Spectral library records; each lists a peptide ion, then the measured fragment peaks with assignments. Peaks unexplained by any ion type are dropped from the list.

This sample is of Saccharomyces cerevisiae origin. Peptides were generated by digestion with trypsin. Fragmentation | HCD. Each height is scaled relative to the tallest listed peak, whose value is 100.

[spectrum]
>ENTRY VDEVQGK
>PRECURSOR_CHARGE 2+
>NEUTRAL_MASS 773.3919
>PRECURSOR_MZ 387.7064
m/z	intensité	attribution
72.0812	100	Imm-V
84.0449	5	Imm-E-H2O
84.0813	8	Imm-K-NH3
88.0399	1	Imm-D
101.0716	8	Imm-Q
102.0557	3	Imm-E
129.1032	11	y1-H2O
130.0872	4	y1-NH3
147.1140	6	y1
158.0938	2	internal QG-CO
186.0891	2	internal QG
186.1255	3	y2-H2O
187.1095	15	a2
204.1363	18	y2
215.1047	11	b2
217.0840	4	internal DE-CO
228.1364	6	internal VQ
245.0791	20	internal DE
285.1586	1	internal VQG
314.1855	13	y3-H2O
315.1696	20	y3-NH3
326.1382	2	b3-H2O
332.1964	16	y3
339.1700	2	internal EVQ-H2O
344.1490	9	b3
357.1807	1	internal EVQ
431.2656	10	y4
542.2988	4	y5-H2O
560.3095	9	y5
657.3264	1	y6-H2O
658.3116	1	y6-NH3
675.3370	19	y6
Probability: 0.99

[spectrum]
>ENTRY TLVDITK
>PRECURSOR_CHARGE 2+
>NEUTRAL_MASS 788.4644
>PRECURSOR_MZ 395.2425
m/z	intensité	attribution
72.0812	6	Imm-V
74.0605	12	a1
84.0813	5	Imm-K-NH3
86.0969	30	Imm-L/I
129.1031	8	y1-H2O
130.0871	4	y1-NH3
147.1139	11	y1
185.1667	4	internal LV-CO
187.1103	1	internal VD-CO
187.1457	100	a2
197.1304	2	b2-H2O
201.1254	4	internal DI-CO
213.1618	1	internal LV
215.1046	4	internal VD
215.1409	15	b2
229.1202	2	internal DI
230.1519	6	y2-H2O
248.1627	28	y2
312.1583	1	internal DIT-H2O
328.1899	8	internal LVD
330.1693	3	internal DIT
361.2483	10	y3
411.2278	2	b4-H2O
429.2384	4	b4
476.2759	11	y4
557.3344	1	y5-H2O
575.3450	24	y5
688.4297	3	y6
Probability: 0.98

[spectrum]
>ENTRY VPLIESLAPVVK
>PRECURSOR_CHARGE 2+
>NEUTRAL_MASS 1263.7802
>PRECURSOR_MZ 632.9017
m/z	intensité	attribution
102.0552	11	Imm-E
129.1027	41	y1-H2O
130.0867	17	y1-NH3
147.1136	43	y1
169.1344	43	a2
197.1298	58	b2
246.1826	22	y2
310.2146	51	b3
324.2303	24	internal PLI
423.3006	15	b4
442.3060	66	y4
453.2746	20	internal PLIE
513.3444	23	y5
583.3676	98	y11²⁺
626.4286	15	y6
713.4601	44	y7
823.4968	15	b8
842.5041	100	y8
955.5886	95	y9
1068.6741	50	y10
Probability: 0.99

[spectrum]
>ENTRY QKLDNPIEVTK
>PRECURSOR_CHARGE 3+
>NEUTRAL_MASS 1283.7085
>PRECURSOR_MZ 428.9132
m/z	intensité	attribution
120.0815	19	b2-H2O²⁺
129.1030	59	y1-H2O
130.0871	29	y1-NH3
147.1138	53	y1
183.1143	8	internal VT-H2O
183.1507	44	internal PI-CO
201.1252	28	internal VT
211.1459	16	internal PI
229.1200	17	internal LD
230.1517	18	y2-H2O
239.1521	11	b2-H2O
240.1362	20	b2-NH3
243.1359	10	internal IE
248.1625	84	y2
339.6853	13	b6-H2O²⁺
340.1891	23	internal PIE
343.7108	51	y6²⁺
347.2321	29	y3
348.6906	9	b6²⁺
353.2215	14	b3-NH3
439.2591	13	internal PIEV
458.2648	49	y4-H2O
467.2652	21	b4-H2O
468.2493	36	b4-NH3
476.2754	100	y4
581.3091	21	b5-H2O
582.2933	39	b5-NH3
589.3610	46	y5
599.3199	36	b5
679.3464	9	b6-NH3
686.4133	39	y6
Probability: 0.99